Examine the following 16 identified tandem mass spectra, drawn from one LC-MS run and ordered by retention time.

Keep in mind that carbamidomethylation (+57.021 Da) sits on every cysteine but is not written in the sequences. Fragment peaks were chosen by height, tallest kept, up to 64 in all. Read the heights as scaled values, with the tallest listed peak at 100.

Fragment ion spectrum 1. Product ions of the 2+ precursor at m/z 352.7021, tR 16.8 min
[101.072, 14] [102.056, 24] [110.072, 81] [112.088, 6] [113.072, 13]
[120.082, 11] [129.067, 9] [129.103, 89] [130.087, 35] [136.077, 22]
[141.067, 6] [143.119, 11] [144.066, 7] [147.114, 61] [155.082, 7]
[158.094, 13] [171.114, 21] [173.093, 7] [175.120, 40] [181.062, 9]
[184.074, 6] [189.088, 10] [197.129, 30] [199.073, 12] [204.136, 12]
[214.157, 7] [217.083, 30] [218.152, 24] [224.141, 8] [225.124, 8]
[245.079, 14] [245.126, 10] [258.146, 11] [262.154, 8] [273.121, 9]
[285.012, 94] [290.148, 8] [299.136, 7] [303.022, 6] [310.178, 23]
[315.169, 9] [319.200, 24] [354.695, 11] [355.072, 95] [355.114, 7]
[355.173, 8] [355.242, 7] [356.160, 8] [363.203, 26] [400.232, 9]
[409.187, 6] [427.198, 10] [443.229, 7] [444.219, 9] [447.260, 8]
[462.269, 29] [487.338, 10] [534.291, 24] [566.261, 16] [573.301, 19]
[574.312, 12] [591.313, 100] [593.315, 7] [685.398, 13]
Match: IGSGATAK (very strong)
Precursor error: +4.5 ppm
Bond coverage: 7 of 7
Order not fixed by the main ion series: none
Peak annotations: 591.313 = y7 | 129.103 = y1-H2O | 147.114 = y1 | 130.087 = y1-NH3 | 218.152 = y2 | 319.200 = y3 | 534.291 = y6 | 171.114 = b2 | 573.301 = y7-H2O | 143.119 = a2 | 258.146 = b3 | 273.121 = internal-GSGA | 315.169 = b4 | 447.260 = y5

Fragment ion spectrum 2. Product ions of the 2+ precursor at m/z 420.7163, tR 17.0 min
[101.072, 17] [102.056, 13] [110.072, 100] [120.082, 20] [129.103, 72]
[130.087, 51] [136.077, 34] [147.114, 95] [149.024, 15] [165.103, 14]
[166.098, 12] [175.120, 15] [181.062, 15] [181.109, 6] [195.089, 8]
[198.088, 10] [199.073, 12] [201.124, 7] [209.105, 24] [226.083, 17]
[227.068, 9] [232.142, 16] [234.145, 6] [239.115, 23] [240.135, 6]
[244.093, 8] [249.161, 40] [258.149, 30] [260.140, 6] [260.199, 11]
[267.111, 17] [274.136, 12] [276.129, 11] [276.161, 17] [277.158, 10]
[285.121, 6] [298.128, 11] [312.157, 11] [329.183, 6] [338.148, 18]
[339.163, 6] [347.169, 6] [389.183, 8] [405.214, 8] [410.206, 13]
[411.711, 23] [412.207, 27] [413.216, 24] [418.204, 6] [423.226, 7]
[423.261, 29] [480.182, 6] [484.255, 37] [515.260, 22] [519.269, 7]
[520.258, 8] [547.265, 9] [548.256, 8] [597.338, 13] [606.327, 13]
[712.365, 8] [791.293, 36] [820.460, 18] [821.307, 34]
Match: QDIAHEK (very strong)
Precursor error: +5.1 ppm
Bond coverage: 5 of 6
Order not fixed by the main ion series: H5-E6
Peak annotations: 110.072 = imm. H | 147.114 = y1 | 129.103 = y1-H2O | 130.087 = y1-NH3 | 484.255 = y4 | 258.149 = y2-H2O | 412.207 = precursor-NH3(2+) | 413.216 = y3 | 209.105 = internal-AH | 411.711 = precursor-H2O(2+) | 239.115 = internal-HE-CO | 338.148 = internal-AHE | 267.111 = internal-HE | 101.072 = a1 | 226.083 = b2-H2O | 102.056 = imm. E | 597.338 = y5 | 410.206 = b4-H2O | 274.136 = b5-H2O(2+) | 227.068 = b2-NH3 | 547.265 = b5-H2O | 712.365 = y6 | 244.093 = b2 | 329.183 = a3 | 181.109 = internal-AH-CO

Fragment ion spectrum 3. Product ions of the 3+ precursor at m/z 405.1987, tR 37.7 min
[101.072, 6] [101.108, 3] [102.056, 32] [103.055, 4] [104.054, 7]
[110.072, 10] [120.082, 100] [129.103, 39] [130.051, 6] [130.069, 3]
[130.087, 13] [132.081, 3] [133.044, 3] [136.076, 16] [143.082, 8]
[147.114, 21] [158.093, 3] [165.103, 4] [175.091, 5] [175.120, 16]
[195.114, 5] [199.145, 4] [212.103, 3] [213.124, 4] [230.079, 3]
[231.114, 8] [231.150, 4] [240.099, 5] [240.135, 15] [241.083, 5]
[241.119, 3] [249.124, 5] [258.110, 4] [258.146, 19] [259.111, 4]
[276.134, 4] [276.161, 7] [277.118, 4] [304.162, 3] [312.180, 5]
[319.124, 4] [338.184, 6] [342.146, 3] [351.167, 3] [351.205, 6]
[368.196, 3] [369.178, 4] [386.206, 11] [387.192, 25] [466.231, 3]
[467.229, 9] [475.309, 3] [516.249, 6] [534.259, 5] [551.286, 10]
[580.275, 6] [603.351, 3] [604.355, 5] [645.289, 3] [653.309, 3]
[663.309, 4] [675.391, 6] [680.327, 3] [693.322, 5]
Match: KEFEEFQEK (very strong)
Precursor error: +6.6 ppm
Bond coverage: 4 of 8
Order not fixed by the main ion series: K1-E2, F3-E4, F6-E8
Peak annotations: 120.082 = imm. F | 129.103 = y1-H2O | 102.056 = imm. E | 387.192 = y3-NH3 | 147.114 = y1 | 258.146 = b2 | 240.135 = b2-H2O | 130.087 = y1-NH3 | 386.206 = y3-H2O | 551.286 = y4 | 101.072 = imm. Q | 516.249 = b4-H2O | 534.259 = b4 | 249.124 = internal-EF-CO | 240.099 = internal-QE-H2O | 259.111 = internal-EF-H2O | 663.309 = b5 | 276.134 = internal-FQ | 277.118 = internal-EF | 258.110 = internal-QE | 101.108 = a1 | 645.289 = b5-H2O | 130.069 = y2-NH3(2+) | 241.119 = b2-NH3 | 680.327 = y5

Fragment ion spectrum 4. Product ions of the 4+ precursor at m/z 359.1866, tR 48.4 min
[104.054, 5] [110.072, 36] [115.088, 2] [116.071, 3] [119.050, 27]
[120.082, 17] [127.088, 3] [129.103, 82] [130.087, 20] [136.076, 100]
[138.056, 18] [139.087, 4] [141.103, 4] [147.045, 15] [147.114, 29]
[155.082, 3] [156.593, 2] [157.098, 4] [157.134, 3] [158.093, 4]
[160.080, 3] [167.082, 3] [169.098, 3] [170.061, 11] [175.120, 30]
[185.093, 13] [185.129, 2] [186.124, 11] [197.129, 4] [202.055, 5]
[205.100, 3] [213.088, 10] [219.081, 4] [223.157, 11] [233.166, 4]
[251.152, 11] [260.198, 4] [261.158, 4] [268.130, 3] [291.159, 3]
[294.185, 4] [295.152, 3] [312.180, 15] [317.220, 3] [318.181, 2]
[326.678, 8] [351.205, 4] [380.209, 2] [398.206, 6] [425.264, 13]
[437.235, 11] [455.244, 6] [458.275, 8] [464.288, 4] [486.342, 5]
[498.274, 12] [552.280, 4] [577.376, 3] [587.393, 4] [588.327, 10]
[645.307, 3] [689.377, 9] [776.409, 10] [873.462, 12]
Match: YGKPDPSTYLHR (very strong)
Precursor error: +5.1 ppm
Bond coverage: 7 of 11
Order not fixed by the main ion series: Y1-D5
Peak annotations: 136.076 = imm. Y | 110.072 = imm. H | 175.120 = y1 | 312.180 = y2 | 425.264 = y3 | 873.462 = y7 | 437.235 = y7(2+) | 776.409 = y6 | 588.327 = y4 | 689.377 = y5 | 398.206 = internal-GKPD | 158.093 = y1-NH3 | 295.152 = y2-NH3 | 156.593 = y2(2+)

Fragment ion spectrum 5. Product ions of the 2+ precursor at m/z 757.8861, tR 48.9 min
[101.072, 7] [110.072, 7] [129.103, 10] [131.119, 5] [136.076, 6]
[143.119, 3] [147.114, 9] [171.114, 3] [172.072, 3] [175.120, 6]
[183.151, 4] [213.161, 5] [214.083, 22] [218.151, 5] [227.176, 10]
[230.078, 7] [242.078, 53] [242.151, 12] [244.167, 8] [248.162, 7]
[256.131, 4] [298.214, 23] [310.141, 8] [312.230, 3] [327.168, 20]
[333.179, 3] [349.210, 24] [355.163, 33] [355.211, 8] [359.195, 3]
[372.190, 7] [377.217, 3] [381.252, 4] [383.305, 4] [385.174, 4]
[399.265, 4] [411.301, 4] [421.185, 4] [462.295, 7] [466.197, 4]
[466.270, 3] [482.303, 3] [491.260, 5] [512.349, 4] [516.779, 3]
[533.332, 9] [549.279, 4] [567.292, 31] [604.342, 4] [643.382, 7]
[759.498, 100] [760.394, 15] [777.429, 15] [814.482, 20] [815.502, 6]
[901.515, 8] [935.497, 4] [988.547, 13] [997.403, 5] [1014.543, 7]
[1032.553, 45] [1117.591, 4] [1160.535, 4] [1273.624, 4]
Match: IQLSEQDNNAINR (strong)
Precursor error: +6.0 ppm
Bond coverage: 3 of 12
Order not fixed by the main ion series: I1-Q2, S4-N12
Peak annotations: 242.151 = b2 | 101.072 = imm. Q | 175.120 = y1 | 1160.535 = y10 | 1273.624 = y11

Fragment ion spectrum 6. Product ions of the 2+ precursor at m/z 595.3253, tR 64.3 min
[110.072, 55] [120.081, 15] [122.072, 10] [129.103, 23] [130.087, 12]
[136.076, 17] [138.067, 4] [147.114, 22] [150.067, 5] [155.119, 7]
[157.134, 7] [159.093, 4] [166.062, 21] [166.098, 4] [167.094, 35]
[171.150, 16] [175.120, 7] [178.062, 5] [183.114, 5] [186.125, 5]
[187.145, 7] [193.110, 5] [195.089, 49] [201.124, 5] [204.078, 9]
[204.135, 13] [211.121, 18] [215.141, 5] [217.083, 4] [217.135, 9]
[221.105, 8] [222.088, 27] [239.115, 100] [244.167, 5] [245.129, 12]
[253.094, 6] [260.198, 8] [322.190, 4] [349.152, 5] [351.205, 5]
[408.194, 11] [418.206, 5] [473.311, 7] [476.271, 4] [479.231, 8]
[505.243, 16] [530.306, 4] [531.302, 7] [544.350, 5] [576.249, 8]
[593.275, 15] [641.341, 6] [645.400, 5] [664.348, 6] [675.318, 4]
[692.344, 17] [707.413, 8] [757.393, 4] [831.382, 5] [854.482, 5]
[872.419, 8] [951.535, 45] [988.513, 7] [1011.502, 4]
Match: THPFYANVLK (very strong)
Precursor error: +5.8 ppm
Bond coverage: 8 of 9
Order not fixed by the main ion series: T1-H2
Peak annotations: 239.115 = b2 | 110.072 = imm. H | 951.535 = y8 | 129.103 = y1-H2O | 147.114 = y1 | 211.121 = a2 | 136.076 = imm. Y | 692.344 = internal-PFYANV | 120.081 = imm. F | 593.275 = internal-PFYAN | 130.087 = y1-NH3 | 245.129 = internal-PF | 408.194 = internal-PFY | 217.135 = internal-PF-CO | 707.413 = y6 | 221.105 = b2-H2O | 260.198 = y2 | 479.231 = internal-PFYA | 473.311 = y4 | 854.482 = y7 | 544.350 = y5 | 831.382 = b7 | 349.152 = internal-YAN | 476.271 = y8(2+)

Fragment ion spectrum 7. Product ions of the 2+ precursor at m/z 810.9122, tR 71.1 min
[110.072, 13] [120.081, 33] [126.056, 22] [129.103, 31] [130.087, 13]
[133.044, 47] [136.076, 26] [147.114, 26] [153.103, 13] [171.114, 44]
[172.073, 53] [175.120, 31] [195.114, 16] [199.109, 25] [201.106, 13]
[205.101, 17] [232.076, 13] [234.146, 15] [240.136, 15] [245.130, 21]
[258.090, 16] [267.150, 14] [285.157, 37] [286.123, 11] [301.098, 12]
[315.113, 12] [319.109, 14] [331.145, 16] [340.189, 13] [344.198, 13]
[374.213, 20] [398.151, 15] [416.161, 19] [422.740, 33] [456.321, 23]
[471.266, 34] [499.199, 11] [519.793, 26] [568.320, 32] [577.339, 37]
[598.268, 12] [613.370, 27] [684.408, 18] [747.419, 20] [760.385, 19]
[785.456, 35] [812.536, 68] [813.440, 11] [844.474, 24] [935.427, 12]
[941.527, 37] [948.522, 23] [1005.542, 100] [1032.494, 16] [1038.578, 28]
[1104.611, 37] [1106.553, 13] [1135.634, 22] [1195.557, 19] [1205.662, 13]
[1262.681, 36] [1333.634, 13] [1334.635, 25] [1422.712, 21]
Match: TPCGTVGYTAPEIVR (very strong)
Precursor error: +7.5 ppm
Bond coverage: 11 of 14
Order not fixed by the main ion series: P11-V14
Peak annotations: 1005.542 = y9 | 133.044 = imm. C(cam) | 171.114 = a2 | 1104.611 = y10 | 1262.681 = y12 | 785.456 = y7 | 175.120 = y1 | 613.370 = y5 | 136.076 = imm. Y | 199.109 = b2 | 948.522 = y8 | 1422.712 = y13 | 760.385 = y14(2+) | 416.161 = b4 | 684.408 = y6 | 331.145 = a3 | 398.151 = b4-H2O | 319.109 = internal-CGT | 1205.662 = y11 | 340.189 = internal-PEI | 301.098 = internal-CGT-H2O | 315.113 = internal-PCG | 598.268 = b6-H2O | 499.199 = b5-H2O

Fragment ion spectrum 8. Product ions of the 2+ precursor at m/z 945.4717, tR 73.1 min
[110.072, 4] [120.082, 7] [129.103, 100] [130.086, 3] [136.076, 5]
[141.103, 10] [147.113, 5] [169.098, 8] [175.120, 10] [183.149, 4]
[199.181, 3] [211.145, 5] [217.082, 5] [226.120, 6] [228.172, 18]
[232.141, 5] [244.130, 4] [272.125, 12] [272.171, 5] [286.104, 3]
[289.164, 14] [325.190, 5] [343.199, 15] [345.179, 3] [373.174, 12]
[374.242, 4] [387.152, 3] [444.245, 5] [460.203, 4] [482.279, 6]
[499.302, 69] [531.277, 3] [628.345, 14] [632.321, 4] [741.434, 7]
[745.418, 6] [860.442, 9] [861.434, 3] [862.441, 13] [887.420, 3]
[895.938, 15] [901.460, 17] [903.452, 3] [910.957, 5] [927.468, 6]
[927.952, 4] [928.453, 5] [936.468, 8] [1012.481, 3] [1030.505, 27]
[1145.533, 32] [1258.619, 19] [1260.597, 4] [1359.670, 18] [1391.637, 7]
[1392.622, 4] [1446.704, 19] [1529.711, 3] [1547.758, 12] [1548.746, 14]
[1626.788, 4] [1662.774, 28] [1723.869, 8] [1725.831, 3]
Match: VKDTSTLDECLEPLGGR (very strong)
Precursor error: +4.7 ppm
Bond coverage: 15 of 16
Order not fixed by the main ion series: P13-L14
Peak annotations: 499.302 = y5 | 1145.533 = y10 | 1662.774 = y15 | 1030.505 = y9 | 1446.704 = y13 | 1258.619 = y11 | 228.172 = b2 | 1359.670 = y12 | 901.460 = y8 | 343.199 = b3 | 895.938 = y16(2+) | 289.164 = y3 | 628.345 = y6 | 1547.758 = y14 | 175.120 = y1 | 860.442 = b8 | 936.468 = precursor-H2O(2+) | 1391.637 = b12 | 741.434 = y7 | 482.279 = y5-NH3 | 745.418 = b7 | 232.141 = y2 | 325.190 = b3-H2O | 217.082 = internal-DT | 444.245 = b4 | 211.145 = b2-NH3 | 244.130 = internal-KD | 531.277 = b5 | 345.179 = internal-KDT | 887.420 = y16-NH3(2+)

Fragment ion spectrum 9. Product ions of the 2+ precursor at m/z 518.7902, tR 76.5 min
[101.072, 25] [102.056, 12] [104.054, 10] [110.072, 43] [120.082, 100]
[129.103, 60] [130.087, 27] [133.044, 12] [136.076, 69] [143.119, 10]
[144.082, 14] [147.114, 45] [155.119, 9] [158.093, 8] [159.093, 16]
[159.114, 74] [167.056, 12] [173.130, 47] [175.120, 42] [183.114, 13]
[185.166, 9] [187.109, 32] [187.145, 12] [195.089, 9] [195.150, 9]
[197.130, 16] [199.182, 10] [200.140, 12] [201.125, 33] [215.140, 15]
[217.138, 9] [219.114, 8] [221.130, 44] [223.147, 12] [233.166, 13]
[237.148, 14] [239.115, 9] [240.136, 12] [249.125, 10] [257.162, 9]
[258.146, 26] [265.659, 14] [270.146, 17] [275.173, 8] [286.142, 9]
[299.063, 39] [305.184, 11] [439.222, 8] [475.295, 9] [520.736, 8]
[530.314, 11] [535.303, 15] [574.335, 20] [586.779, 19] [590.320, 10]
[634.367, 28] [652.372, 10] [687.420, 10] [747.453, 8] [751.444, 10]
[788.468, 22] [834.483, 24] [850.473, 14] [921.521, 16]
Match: SVFLNELSK (strong)
Precursor error: +5.6 ppm
Bond coverage: 3 of 8
Order not fixed by the main ion series: S1-V2, F3-L4, N5-S8
Peak annotations: 120.082 = imm. F | 159.114 = a2 | 129.103 = y1-H2O | 147.114 = y1 | 187.109 = b2 | 130.087 = y1-NH3 | 850.473 = y7 | 102.056 = imm. E | 590.320 = y5

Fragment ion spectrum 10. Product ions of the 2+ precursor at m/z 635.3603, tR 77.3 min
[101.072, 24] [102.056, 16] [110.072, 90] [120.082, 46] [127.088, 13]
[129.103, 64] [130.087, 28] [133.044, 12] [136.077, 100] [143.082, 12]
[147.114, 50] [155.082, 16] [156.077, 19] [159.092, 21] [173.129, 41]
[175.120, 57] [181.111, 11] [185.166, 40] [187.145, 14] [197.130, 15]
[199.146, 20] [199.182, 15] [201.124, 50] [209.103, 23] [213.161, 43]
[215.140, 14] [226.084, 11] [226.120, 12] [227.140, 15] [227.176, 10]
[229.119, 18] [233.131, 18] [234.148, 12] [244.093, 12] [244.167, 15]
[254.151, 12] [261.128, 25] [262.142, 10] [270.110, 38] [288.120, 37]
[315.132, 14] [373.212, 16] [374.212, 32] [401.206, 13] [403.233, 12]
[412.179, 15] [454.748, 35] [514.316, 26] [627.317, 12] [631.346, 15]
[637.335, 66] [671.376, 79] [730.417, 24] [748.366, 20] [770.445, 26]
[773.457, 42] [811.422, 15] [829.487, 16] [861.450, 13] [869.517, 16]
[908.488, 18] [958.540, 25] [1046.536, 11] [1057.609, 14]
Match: ATDIVVPGAGELK (strong)
Precursor error: +6.6 ppm
Bond coverage: 5 of 12
Order not fixed by the main ion series: A1-D3, P7-L12
Peak annotations: 671.376 = y7 | 129.103 = y1-H2O | 147.114 = y1 | 270.110 = b3-H2O | 288.120 = b3 | 130.087 = y1-NH3 | 770.445 = y8 | 155.082 = b2-H2O | 102.056 = imm. E | 373.212 = a4 | 869.517 = y9 | 401.206 = b4

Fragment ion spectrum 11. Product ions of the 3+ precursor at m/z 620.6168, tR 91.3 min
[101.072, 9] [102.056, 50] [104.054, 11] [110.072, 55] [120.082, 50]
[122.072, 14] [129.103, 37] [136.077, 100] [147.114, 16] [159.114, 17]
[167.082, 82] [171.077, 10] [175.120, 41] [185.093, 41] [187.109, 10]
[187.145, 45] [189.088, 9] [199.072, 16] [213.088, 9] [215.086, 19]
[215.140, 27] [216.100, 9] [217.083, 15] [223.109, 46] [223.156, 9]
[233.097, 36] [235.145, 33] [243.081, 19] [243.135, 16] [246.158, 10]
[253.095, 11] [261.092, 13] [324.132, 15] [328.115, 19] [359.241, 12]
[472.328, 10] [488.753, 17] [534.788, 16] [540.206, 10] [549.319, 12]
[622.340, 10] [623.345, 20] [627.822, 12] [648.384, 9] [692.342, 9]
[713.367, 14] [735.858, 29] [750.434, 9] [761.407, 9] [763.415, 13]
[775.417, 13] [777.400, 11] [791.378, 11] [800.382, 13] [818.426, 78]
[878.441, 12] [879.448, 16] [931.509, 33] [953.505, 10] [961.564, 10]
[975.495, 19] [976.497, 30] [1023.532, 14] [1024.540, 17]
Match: EMESEADHIGCELLAR (very strong)
Precursor error: +5.2 ppm
Bond coverage: 12 of 15
Order not fixed by the main ion series: E1-M2, A6-D7, C11-E12
Peak annotations: 818.426 = y7 | 110.072 = imm. H | 102.056 = a1 | 175.120 = y1 | 233.097 = a2 | 931.509 = y8 | 735.858 = y13(2+) | 243.081 = b2-H2O | 534.788 = y9(2+) | 324.132 = internal-ADH | 261.092 = b2 | 800.382 = y14(2+) | 627.822 = y11(2+) | 359.241 = y3 | 791.378 = y14-H2O(2+) | 104.054 = imm. M | 246.158 = y2 | 472.328 = y4 | 761.407 = y6 | 692.342 = y12(2+)

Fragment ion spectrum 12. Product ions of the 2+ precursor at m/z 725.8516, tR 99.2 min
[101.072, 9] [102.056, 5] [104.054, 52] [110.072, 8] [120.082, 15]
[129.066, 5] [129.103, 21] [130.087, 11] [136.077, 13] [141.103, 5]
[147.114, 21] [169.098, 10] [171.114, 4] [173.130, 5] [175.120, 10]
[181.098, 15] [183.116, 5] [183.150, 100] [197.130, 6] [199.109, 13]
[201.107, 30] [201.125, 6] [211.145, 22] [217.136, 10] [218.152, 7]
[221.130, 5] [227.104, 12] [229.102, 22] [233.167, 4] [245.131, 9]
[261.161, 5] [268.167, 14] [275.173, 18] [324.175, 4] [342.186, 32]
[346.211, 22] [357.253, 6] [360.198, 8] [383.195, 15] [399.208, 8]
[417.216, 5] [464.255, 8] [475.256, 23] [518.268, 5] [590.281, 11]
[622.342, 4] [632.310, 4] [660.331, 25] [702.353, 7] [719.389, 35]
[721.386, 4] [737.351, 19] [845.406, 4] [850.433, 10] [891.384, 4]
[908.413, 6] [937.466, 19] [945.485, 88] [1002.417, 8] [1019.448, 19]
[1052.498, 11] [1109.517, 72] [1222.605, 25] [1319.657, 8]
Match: MPIGDSLFDEAGAK (very strong)
Precursor error: +5.3 ppm
Bond coverage: 13 of 13
Order not fixed by the main ion series: none
Peak annotations: 183.150 = internal-PI-CO | 1109.517 = y11 | 104.054 = imm. M | 342.186 = b3 | 201.107 = a2 | 1222.605 = y12 | 660.331 = y13(2+) | 475.256 = y5 | 346.211 = y4 | 229.102 = b2 | 211.145 = internal-PI | 129.103 = y1-H2O | 147.114 = y1 | 737.351 = y7 | 937.466 = y9 | 275.173 = y3 | 120.082 = imm. F | 383.195 = internal-PIGD | 268.167 = internal-PIG | 590.281 = y6 | 130.087 = y1-NH3 | 1052.498 = y10 | 850.433 = y8 | 101.072 = internal-AG-CO | 399.208 = b4 | 1319.657 = y13 | 218.152 = y2 | 201.125 = y2-NH3 | 102.056 = imm. E | 261.161 = internal-LF | 129.066 = internal-AG | 233.167 = internal-LF-CO | 324.175 = b3-H2O | 171.114 = internal-IG

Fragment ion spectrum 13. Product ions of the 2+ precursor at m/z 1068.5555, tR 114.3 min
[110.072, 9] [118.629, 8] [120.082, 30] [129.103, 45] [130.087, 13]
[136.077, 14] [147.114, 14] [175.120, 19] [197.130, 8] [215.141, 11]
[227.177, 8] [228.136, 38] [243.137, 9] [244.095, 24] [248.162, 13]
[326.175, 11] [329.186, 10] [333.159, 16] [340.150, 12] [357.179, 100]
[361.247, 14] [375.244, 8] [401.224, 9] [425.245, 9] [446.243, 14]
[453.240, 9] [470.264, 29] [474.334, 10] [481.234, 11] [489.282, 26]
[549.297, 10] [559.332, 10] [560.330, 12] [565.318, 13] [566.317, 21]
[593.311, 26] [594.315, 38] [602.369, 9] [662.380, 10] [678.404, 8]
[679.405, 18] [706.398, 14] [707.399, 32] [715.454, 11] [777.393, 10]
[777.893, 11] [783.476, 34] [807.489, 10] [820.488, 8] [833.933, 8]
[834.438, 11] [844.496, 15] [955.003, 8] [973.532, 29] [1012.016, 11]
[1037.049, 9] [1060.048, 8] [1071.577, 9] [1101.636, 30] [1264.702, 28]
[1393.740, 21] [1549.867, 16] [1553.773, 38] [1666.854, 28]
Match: INEILCEYKEELISAGVR (very strong)
Precursor error: +1.5 ppm
Bond coverage: 14 of 17
Order not fixed by the main ion series: S14-V17
Peak annotations: 357.179 = b3 | 1553.773 = y13 | 228.136 = b2 | 1101.636 = y10 | 470.264 = b4 | 973.532 = y9 | 1264.702 = y11 | 1666.854 = y14 | 489.282 = y5 | 244.095 = internal-NE | 1393.740 = y12 | 566.317 = b5-NH3 | 175.120 = y1 | 844.496 = y8 | 136.077 = imm. Y | 340.150 = b3-NH3 | 834.438 = y14(2+) 13C | 715.454 = y7 | 777.893 = y13(2+) 13C | 1012.016 = y17(2+) | 215.141 = internal-EI-CO | 777.393 = y13(2+) | 329.186 = a3 | 453.240 = b4-NH3 | 602.369 = y6 | 243.137 = internal-EI | 1060.048 = precursor-NH3(2+) | 227.177 = internal-IL | 833.933 = y14(2+) | 955.003 = y16(2+)

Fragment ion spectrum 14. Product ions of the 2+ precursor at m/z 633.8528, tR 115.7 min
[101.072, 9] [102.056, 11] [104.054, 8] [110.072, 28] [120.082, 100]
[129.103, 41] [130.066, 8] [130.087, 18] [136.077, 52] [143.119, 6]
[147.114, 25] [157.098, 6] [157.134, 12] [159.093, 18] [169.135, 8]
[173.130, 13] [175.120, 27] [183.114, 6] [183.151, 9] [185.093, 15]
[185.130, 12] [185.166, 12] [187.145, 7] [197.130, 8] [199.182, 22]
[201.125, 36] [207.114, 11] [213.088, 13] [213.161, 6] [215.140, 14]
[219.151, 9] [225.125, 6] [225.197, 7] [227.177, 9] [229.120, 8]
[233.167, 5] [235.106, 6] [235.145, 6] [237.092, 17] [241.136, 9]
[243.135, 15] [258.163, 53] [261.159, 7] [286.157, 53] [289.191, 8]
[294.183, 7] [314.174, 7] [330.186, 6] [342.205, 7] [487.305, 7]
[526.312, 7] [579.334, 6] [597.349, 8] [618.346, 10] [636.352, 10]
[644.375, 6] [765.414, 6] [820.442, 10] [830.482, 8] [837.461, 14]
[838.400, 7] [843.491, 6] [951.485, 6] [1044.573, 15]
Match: ISFVFHEIFK (strong)
Precursor error: +8.0 ppm
Bond coverage: 4 of 9
Order not fixed by the main ion series: I1-S2, F3-V4, F5-I8
Peak annotations: 120.082 = imm. F | 129.103 = y1-H2O | 201.125 = b2 | 110.072 = imm. H | 147.114 = y1 | 130.087 = y1-NH3 | 173.130 = a2 | 102.056 = imm. E | 820.442 = y6 | 294.183 = y2 | 183.114 = b2-H2O | 330.186 = b3-H2O

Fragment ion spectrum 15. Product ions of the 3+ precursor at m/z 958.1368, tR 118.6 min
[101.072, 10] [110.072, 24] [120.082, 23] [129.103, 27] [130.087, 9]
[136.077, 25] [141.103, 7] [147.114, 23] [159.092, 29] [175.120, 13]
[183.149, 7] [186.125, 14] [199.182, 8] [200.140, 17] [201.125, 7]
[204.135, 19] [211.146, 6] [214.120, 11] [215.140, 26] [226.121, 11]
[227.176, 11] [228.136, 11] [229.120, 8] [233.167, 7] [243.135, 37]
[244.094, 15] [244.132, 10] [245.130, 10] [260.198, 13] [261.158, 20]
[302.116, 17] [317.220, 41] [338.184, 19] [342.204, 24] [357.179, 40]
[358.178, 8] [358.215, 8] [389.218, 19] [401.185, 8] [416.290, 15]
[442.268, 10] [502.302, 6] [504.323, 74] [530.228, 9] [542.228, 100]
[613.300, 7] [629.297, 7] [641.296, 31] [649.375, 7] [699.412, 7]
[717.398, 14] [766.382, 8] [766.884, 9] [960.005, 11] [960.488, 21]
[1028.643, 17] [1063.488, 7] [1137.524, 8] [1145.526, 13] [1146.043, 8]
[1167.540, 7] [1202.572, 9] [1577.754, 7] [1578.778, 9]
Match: IENILFNNNSNIQHDDNDLFLGANK (strong)
Precursor error: +3.4 ppm
Bond coverage: 8 of 24
Order not fixed by the main ion series: I1-E2, F6-L19, G22-A23
Peak annotations: 357.179 = b3 | 243.135 = b2 | 129.103 = y1-H2O | 215.140 = a2 | 110.072 = imm. H | 147.114 = y1 | 120.082 = imm. F | 261.158 = y2 | 389.218 = y4 | 1145.526 = y20(2+) | 101.072 = imm. Q | 244.132 = y2-NH3 | 130.087 = y1-NH3 | 1063.488 = y19-NH3(2+) | 649.375 = y6 | 502.302 = y5

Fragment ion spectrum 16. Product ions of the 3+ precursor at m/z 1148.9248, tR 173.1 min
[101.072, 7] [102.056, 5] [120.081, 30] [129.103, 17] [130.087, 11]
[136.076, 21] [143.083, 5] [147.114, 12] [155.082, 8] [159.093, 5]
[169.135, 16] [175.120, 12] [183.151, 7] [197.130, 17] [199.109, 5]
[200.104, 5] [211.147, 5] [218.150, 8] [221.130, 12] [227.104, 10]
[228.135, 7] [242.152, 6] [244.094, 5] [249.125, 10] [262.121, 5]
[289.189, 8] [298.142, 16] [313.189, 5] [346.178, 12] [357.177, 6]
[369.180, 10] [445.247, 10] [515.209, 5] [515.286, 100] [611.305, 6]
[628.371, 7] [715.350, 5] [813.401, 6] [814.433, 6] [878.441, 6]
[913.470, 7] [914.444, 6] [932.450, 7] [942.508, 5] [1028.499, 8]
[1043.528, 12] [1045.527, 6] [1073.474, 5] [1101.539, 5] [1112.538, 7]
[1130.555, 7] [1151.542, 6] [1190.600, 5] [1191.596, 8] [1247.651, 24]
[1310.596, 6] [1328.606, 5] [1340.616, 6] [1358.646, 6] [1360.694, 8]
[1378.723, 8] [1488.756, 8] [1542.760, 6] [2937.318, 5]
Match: TFPVPLEEGVSDSLATEIAGALGFTQDAIPEAAK (very strong)
Precursor error: +5.2 ppm
Bond coverage: 18 of 33
Order not fixed by the main ion series: T1-F2, P5-E8, G9-S13, L14-A15, T16-A19, G20-A21, D27-A28, P30-E31
Peak annotations: 515.286 = y5 | 120.081 = imm. F | 1247.651 = y12 | 197.130 = internal-PV | 129.103 = y1-H2O | 169.135 = internal-PV-CO | 298.142 = internal-PEA | 147.114 = y1 | 221.130 = a2 | 1043.528 = y10 | 346.178 = b3 | 130.087 = y1-NH3 | 249.125 = b2 | 369.180 = internal-PEAA | 445.247 = b4 | 227.104 = internal-PE | 218.150 = y2 | 289.189 = y3 | 1360.694 = y13 | 1488.756 = y15 | 101.072 = imm. Q | 628.371 = y6 | 183.151 = internal-PL-CO | 913.470 = b8 | 814.433 = y8 | 1542.760 = b15 | 242.152 = internal-IAG | 1340.616 = b13-H2O | 1358.646 = b13 | 102.056 = imm. E | 1190.600 = y11 | 313.189 = internal-IAGA | 200.104 = internal-AGA | 211.147 = internal-PL | 942.508 = y9 | 199.109 = internal-PE-CO | 244.094 = internal-QD | 143.083 = internal-AA

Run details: The material is from Candida albicans. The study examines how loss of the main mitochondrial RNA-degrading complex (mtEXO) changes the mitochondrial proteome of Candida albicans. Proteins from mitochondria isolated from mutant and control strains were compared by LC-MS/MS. Experimental condition: material: isolated mitochondria; extract: FASP trypsin digest. The proteins were cleaved with trypsin. For these measurements the instrument was LTQ Orbitrap Elite and fragmentation was done by HCD.